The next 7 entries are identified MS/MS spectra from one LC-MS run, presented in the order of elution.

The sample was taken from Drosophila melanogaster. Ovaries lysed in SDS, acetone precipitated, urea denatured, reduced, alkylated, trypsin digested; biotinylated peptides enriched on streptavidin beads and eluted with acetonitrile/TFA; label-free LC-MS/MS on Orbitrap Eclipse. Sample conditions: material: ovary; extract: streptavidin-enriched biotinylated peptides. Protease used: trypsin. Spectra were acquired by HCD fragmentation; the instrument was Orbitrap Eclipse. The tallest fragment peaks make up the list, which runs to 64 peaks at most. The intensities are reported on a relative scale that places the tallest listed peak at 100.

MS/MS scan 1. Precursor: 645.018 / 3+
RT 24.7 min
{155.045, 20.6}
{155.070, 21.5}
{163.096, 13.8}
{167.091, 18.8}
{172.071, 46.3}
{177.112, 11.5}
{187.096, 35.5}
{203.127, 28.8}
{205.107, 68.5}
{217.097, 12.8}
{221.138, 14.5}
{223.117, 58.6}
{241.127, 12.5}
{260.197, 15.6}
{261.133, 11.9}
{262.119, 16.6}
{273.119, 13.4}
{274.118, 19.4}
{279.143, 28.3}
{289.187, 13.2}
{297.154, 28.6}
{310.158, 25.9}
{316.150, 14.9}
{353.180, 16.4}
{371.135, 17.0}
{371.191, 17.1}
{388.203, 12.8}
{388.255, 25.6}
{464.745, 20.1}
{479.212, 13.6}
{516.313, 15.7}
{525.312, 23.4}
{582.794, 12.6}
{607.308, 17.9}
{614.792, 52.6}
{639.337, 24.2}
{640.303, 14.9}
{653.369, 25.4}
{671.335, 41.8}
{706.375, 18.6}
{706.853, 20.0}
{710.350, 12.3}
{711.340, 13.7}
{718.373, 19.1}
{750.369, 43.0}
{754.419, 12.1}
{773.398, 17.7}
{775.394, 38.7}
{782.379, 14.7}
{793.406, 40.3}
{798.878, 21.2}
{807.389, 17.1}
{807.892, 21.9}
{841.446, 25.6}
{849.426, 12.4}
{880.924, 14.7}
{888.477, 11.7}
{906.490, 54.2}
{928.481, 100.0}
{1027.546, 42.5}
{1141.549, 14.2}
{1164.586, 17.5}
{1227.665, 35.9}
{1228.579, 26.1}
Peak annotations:
289.187: y3 +AAK
388.255: y4 +V
516.313: y5 +Q
653.369: y6 +H
754.419: y7 +T
841.446: y8 +S
928.481: y9 +S
464.745: y9^2+
1027.546: y10 +V
1227.665: y12 +SL
607.308: b5
706.375: b6 +V
793.406: b7 +S
906.490: b8 +L
773.398: b14^2+
775.394: b7-18
388.203: b7-18^2+
888.477: b8-18
639.337: precursor-17^3+
316.150: int. SDI
479.212: int. SDIY
Ranking:
  KSDIYVSLVSSTHQVAAK: almost certain, 99%

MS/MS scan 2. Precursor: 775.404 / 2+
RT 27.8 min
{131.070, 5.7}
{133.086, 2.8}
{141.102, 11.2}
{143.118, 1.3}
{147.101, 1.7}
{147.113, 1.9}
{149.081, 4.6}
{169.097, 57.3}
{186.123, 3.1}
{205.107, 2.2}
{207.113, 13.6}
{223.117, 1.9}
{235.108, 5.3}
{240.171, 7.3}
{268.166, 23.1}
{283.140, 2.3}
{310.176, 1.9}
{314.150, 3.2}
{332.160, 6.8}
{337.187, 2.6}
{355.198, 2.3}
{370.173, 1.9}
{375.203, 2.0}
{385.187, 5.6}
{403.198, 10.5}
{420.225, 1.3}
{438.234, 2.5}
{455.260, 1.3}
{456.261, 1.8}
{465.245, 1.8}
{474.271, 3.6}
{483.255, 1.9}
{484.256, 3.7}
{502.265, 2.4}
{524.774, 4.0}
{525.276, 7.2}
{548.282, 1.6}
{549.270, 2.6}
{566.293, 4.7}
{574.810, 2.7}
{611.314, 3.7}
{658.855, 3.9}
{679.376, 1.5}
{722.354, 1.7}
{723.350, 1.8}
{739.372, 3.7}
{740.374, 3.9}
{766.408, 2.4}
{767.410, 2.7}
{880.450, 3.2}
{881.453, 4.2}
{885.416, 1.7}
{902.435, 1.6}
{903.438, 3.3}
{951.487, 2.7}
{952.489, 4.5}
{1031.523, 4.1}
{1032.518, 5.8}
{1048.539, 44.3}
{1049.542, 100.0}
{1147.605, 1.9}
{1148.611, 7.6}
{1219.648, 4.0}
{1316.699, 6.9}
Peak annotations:
147.113: y1 +K
310.176: y2 +Y
438.234: y3 +Q
566.293: y4 +Q
679.376: y5 +L
766.408: y6 +S
880.450: y7 +N
951.487: y8 +A
1048.539: y9 +P
524.774: y9^2+
1147.605: y10 +V
235.108: b2 +SF
332.160: b3 +P
403.198: b4 +A
502.265: b5 +V
420.225: y3-18
548.282: y4-18
549.270: y4-17
1031.523: y9-17
314.150: b3-18
385.187: b4-18
484.256: b5-18
207.113: a2
375.203: a4
474.271: a5
268.166: int. PAV
283.140: int. PAN
370.173: int. PANS
483.255: int. PANSL
611.314: int. PANSLQ
Ranking:
  SFPAVPANSLQQYK: almost certain, 99%

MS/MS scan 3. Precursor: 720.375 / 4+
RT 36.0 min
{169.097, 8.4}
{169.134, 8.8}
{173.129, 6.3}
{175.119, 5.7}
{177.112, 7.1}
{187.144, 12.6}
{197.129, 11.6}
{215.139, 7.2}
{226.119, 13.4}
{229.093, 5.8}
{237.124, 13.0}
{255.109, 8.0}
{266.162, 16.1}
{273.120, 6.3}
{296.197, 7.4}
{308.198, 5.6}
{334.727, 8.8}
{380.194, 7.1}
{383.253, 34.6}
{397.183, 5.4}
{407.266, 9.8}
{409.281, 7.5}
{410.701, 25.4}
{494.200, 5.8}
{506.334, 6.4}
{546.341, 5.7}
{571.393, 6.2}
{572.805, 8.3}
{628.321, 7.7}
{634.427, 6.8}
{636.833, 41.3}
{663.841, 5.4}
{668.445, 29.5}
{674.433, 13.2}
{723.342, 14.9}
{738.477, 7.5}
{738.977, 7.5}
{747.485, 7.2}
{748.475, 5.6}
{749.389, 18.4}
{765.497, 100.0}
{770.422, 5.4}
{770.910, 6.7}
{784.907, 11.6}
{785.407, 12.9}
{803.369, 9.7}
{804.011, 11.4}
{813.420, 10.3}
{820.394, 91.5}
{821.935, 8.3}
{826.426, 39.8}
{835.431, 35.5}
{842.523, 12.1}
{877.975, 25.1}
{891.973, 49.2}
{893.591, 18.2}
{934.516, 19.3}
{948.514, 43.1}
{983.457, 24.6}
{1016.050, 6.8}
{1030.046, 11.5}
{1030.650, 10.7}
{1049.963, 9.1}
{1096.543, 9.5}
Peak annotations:
723.342: y6
820.394: y7 +P
410.701: y7^2+
983.457: y8 +Y
1096.543: y9 +L
572.805: b10^2+
636.833: b11^2+ +Q
749.389: b14^2+ +PAG
784.907: b15^2+ +A
835.431: b16^2+ +T
891.973: b17^2+ +L
948.514: b18^2+ +L
1030.046: b19^2+ +Y
803.369: y7-17
628.321: b11-17^2+
826.426: b16-18^2+
169.097: int. PA
187.144: int. TL-28
197.129: int. TL-18
215.139: int. TL
226.119: int. QP
229.093: int. NN
397.183: int. PGQN
785.407: b15^2+ M+1
Ranking:
  RAGYGPRWTVQPAGATLLYPGQNNYK: highly likely, 90%

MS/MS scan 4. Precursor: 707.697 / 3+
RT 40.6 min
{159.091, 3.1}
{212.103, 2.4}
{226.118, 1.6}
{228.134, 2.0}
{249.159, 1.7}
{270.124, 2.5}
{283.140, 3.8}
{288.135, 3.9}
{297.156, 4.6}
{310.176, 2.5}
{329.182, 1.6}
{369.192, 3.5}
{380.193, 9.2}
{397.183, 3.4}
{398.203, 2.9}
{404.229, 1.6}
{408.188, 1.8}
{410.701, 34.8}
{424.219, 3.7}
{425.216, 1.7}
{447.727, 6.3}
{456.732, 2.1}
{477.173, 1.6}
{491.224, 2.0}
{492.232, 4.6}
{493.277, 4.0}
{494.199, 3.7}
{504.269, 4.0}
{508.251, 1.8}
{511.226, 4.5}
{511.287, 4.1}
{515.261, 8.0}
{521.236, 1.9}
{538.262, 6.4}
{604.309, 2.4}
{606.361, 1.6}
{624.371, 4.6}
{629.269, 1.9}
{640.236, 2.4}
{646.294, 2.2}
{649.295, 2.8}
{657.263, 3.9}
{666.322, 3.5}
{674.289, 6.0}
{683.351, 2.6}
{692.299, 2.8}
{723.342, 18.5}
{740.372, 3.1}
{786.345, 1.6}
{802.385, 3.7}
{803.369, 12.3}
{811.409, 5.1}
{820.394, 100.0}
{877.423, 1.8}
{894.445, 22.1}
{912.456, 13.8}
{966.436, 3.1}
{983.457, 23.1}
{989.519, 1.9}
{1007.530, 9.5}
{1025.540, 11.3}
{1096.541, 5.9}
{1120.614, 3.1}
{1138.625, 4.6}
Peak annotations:
310.176: y2 +YK
424.219: y3 +N
538.262: y4 +N
666.322: y5 +Q
723.342: y6 +G
820.394: y7 +P
410.701: y7^2+
983.457: y8 +Y
492.232: y8^2+
1096.541: y9 +L
288.135: b2 +WT
515.261: b4 +VQ
683.351: b6 +PA
740.372: b7 +G
811.409: b8 +A
912.456: b9 +T
1025.540: b10 +L
1138.625: b11 +L
521.236: y4-17
649.295: y5-17
803.369: y7-17
966.436: y8-17
270.124: b2-18
369.192: b3-18
894.445: b9-18
1007.530: b10-18
1120.614: b11-18
226.118: int. QP
228.134: int. VQ
283.140: int. PGQ
297.156: int. QPA
329.182: int. TVQ
397.183: int. PGQN
398.203: int. PAGAT
511.226: int. PGQNN
511.287: int. PAGATL
674.289: int. PGQNNY
159.091: imm(W)
Ranking:
  WTVQPAGATLLYPGQNNYK: almost certain, 99%

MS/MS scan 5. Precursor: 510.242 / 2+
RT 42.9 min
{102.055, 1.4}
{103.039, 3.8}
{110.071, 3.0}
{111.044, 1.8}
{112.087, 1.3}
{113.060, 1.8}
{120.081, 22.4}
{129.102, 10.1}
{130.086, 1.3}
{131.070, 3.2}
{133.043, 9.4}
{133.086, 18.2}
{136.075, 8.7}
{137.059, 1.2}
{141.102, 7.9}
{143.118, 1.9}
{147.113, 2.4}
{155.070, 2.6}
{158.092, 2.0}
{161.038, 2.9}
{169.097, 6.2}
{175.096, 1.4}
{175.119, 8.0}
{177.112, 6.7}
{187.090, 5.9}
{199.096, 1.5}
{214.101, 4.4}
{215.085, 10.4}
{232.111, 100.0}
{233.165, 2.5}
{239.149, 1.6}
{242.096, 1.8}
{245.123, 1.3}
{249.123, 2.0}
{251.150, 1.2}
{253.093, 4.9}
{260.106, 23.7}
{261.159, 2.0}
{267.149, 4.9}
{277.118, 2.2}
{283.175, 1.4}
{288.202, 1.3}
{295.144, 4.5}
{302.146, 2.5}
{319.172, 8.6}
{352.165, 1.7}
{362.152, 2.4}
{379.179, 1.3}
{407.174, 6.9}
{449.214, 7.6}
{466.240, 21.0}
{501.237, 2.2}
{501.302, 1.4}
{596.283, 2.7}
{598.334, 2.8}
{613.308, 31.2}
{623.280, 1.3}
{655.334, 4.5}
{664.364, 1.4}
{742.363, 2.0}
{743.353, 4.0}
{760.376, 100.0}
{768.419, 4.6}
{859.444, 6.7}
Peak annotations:
175.119: y1 +R
319.172: y3 +GS
466.240: y4 +F
613.308: y5 +F
760.376: y6 +F
859.444: y7 +V
260.106: b2 +C[Carbamidomethyl]V
407.174: b3 +F
158.092: y1-17
245.123: y2-17
302.146: y3-17
449.214: y4-17
596.283: y5-17
742.363: y6-18
743.353: y6-17
242.096: b2-18
133.043: a1
232.111: a2
379.179: a3
501.237: precursor-18^2+
267.149: int. FF-28
295.144: int. FF
352.165: int. FFG
112.087: imm(R-17)
120.081: imm(F)
Ranking:
  C[Carbamidomethyl]VFFFGSR: almost certain, 99%

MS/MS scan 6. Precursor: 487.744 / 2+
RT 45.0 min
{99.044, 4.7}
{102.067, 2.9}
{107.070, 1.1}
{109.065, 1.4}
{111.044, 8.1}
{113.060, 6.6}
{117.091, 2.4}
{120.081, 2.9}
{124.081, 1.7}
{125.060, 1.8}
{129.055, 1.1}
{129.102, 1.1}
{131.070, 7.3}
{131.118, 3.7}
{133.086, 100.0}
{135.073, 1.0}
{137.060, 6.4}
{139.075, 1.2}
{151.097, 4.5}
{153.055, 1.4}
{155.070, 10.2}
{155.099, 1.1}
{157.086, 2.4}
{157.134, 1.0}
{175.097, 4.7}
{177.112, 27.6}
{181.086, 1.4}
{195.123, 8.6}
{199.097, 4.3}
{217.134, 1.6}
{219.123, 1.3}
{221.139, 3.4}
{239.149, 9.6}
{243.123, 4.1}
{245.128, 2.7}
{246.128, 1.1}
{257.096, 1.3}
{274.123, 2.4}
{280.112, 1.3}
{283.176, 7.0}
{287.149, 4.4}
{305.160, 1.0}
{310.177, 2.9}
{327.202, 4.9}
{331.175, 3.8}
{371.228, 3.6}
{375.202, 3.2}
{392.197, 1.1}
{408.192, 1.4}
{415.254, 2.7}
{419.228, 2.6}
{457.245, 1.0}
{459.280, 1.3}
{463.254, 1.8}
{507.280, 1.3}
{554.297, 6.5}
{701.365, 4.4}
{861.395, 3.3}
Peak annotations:
310.177: y2 +YK
457.245: y3 +F
554.297: y4 +P
701.365: y5 +F
861.395: y6 +C[Carbamidomethyl]
274.123: b2 +LC[Carbamidomethyl]
129.102: y1-18
246.128: a2
120.081: imm(F)
Ranking:
  LC[Carbamidomethyl]FPFYK: highly likely, 90%

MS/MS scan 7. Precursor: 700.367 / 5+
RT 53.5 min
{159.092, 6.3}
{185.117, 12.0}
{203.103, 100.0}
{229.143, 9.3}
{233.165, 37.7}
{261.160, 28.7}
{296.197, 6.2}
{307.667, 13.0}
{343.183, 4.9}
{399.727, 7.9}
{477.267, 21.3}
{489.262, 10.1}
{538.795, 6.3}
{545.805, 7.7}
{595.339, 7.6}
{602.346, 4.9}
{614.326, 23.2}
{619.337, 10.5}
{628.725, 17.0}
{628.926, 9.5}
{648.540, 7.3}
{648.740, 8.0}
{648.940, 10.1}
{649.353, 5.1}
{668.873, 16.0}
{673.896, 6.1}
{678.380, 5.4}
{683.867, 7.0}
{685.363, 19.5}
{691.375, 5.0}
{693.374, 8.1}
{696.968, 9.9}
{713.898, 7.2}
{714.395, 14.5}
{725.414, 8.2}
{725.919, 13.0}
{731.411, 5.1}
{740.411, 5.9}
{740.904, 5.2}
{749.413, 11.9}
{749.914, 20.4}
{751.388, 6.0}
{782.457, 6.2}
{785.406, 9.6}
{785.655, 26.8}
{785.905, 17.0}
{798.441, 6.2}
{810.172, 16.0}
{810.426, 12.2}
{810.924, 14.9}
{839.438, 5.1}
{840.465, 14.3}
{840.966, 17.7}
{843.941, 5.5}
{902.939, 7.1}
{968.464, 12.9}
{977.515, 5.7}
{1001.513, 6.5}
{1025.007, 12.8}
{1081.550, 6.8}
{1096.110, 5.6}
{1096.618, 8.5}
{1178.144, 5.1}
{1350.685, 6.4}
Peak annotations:
477.267: y5
614.326: y6 +H
307.667: y6^2+
685.363: y7 +A
343.183: y7^2+
798.441: y8 +I
399.727: y8^2+
902.939: y16^2+
968.464: y17^2+ +M
1025.007: y18^2+ +L
1081.550: y19^2+ +L
261.160: b2 +FL
619.337: b10^2+
668.873: b11^2+ +V
725.414: b12^2+ +L
1096.110: b18^2+
1350.685: b22^2+
693.374: b6-17
233.165: a2
696.968: precursor-17^5+
725.919: b12^2+ M+1
1096.618: b18^2+ M+1
Ranking:
  FLVHNVRELEVLLMQNRVYC[Carbamidomethyl]GEIAHGVSSK: highly likely, 90%